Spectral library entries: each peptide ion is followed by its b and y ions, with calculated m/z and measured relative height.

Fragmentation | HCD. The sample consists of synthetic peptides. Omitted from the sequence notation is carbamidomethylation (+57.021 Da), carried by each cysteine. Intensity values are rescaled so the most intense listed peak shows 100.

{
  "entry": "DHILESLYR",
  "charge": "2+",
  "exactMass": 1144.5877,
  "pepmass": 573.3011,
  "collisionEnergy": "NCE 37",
  "mz": [175.119, 253.093, 338.182, 348.172, 366.177, 451.266, 479.261, 515.788, 538.298, 667.341, 780.425, 893.509],
  "abundance": [13, 100, 3, 4, 20, 2, 1, 2, 15, 14, 47, 32],
  "label": ["y1", "b2", "y2", "b6++", "b3", "y3", "b4", "y8++", "y4", "y5", "y6", "y7"]
}

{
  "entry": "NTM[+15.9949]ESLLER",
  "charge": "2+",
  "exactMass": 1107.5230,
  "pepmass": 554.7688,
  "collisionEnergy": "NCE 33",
  "mz": [175.119, 216.098, 304.162, 363.133, 417.246, 447.223, 492.176, 497.747, 530.330, 617.362, 746.404, 893.440, 994.487],
  "abundance": [29, 17, 23, 6, 37, 7, 2, 8, 33, 86, 100, 36, 2],
  "label": ["y1", "b2", "y2", "b3", "y3", "y7++", "b4", "y8++", "y4", "y5", "y6", "y7", "y8"]
}

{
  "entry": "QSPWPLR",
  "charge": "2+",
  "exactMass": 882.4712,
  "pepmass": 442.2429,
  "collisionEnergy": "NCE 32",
  "mz": [175.119, 216.098, 288.203, 334.698, 378.214, 385.256, 571.335, 668.388, 755.420],
  "abundance": [19, 8, 4, 23, 1, 95, 26, 100, 7],
  "label": ["y1", "b2", "y2", "y5++", "y6++", "y3", "y4", "y5", "y6"]
}

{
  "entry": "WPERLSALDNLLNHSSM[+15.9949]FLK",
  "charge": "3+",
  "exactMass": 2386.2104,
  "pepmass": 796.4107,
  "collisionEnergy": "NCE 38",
  "mz": [147.113, 260.197, 284.139, 407.265, 413.182, 420.722, 433.215, 490.237, 534.777, 546.779, 554.301, 569.283, 591.799, 641.333, 648.341, 660.342, 682.367, 728.365, 769.399, 830.434, 840.436, 865.424, 873.950, 917.466, 953.520, 979.467, 990.983, 1068.547, 1092.551, 1182.590, 1295.674, 1408.758, 1522.801],
  "abundance": [64, 28, 2, 13, 2, 3, 10, 5, 22, 2, 3, 15, 22, 15, 10, 2, 3, 25, 19, 10, 22, 33, 10, 13, 15, 21, 7, 100, 11, 65, 14, 15, 18],
  "label": ["y1", "y2", "b2", "y3", "b3", "b7++", "y7++", "y8++", "b9++", "y9++", "y4", "b4", "b10++", "y5", "b11++", "y11++", "b5", "y6", "b6", "b14++", "b7", "y7", "b15++", "b16++", "b8", "y8", "b17++", "b9", "y9", "b10", "b11", "b12", "b13"]
}

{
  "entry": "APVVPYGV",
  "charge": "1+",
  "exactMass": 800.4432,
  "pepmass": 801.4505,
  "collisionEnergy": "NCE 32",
  "mz": [169.097, 268.166, 338.171, 367.234, 435.224, 464.287, 534.292, 627.350, 684.372],
  "abundance": [12, 61, 15, 27, 100, 3, 13, 2, 3],
  "label": ["b2", "b3", "y3", "b4", "y4", "b5", "y5", "b6", "b7"]
}

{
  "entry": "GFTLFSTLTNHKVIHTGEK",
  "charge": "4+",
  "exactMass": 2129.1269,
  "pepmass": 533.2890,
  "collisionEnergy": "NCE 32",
  "mz": [147.113, 205.097, 286.145, 306.145, 333.177, 419.229, 434.225, 456.269, 459.593, 493.276, 522.286, 524.799, 571.283, 581.820, 632.344, 684.367, 688.886, 739.410, 782.926, 783.436, 856.460, 911.531, 1048.590, 1162.633],
  "abundance": [21, 24, 3, 26, 13, 4, 25, 4, 5, 9, 13, 17, 25, 12, 37, 13, 25, 43, 79, 100, 72, 13, 5, 5],
  "label": ["y1", "b2", "y5++", "b3", "y3", "b4", "y4", "y8++", "y12+++", "y13+++", "y14+++", "y9++", "y5", "y10++", "y11++", "y6", "y12++", "y13++", "y14++", "y7", "y15++", "y8", "y9", "y10"]
}

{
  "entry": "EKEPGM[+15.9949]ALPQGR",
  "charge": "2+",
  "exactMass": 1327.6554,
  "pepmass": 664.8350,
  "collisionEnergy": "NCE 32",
  "mz": [175.119, 232.140, 258.145, 360.199, 387.187, 394.708, 457.252, 471.745, 536.266, 570.336, 600.314, 641.373, 788.408, 845.430, 872.418, 942.483, 1071.525],
  "abundance": [3, 6, 18, 2, 70, 2, 77, 56, 2, 15, 11, 22, 5, 10, 2, 100, 18],
  "label": ["y1", "y2", "b2", "y3", "b3", "y7++", "y4", "y9++", "y10++", "y5", "y11++", "y6", "y7", "y8", "b8", "y9", "y10"]
}

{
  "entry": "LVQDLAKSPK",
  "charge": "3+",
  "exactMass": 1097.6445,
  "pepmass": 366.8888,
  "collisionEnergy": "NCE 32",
  "mz": [147.113, 213.160, 244.166, 265.668, 322.211, 331.198, 379.724, 443.753, 456.245, 459.293, 493.287, 530.330, 643.414, 758.441, 886.499],
  "abundance": [34, 18, 100, 5, 15, 97, 7, 18, 5, 34, 15, 69, 37, 74, 12],
  "label": ["y1", "b2", "y2", "y5++", "y6++", "y3", "y7++", "y8++", "b4", "y4", "y9++", "y5", "y6", "y7", "y8"]
}

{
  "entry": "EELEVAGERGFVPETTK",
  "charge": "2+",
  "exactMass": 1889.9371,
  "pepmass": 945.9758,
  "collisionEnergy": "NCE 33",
  "mz": [147.113, 248.160, 259.092, 349.208, 372.177, 478.251, 501.219, 575.304, 600.288, 646.336, 671.325, 674.372, 695.870, 760.391, 816.933, 878.462, 881.455, 1013.490, 1034.563, 1070.511, 1163.605, 1217.580, 1220.627, 1291.664, 1316.648, 1390.733, 1519.775, 1542.743, 1643.791],
  "abundance": [13, 24, 22, 31, 9, 3, 12, 100, 3, 4, 1, 6, 9, 3, 13, 3, 4, 4, 4, 3, 3, 12, 13, 19, 68, 9, 4, 13, 3],
  "label": ["y1", "y2", "b2", "y3", "b3", "y4", "b4", "y5", "b5", "y12++", "b6", "y6", "y13++", "y14++", "y15++", "y8", "y16++", "b9", "y9", "b10", "y10", "b11", "y11", "y12", "b12", "y13", "y14", "b14", "b15"]
}

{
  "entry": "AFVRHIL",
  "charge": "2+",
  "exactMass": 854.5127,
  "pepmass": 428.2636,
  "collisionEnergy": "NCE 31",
  "mz": [132.102, 219.113, 245.186, 306.174, 392.745, 474.282, 538.346, 611.341, 637.414, 724.425, 784.483],
  "abundance": [5, 9, 8, 18, 8, 41, 16, 100, 56, 4, 11],
  "label": ["y1", "b2", "y2", "b5++", "y6++", "b4", "y4", "b5", "y5", "b6", "y6"]
}

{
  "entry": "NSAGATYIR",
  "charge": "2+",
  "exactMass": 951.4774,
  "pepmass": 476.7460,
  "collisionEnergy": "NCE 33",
  "mz": [175.119, 202.082, 273.119, 288.203, 330.141, 451.266, 552.314, 623.351, 680.373, 751.410, 838.442],
  "abundance": [20, 28, 9, 5, 2, 12, 31, 17, 100, 62, 8],
  "label": ["y1", "b2", "b3", "y2", "b4", "y3", "y4", "y5", "y6", "y7", "y8"]
}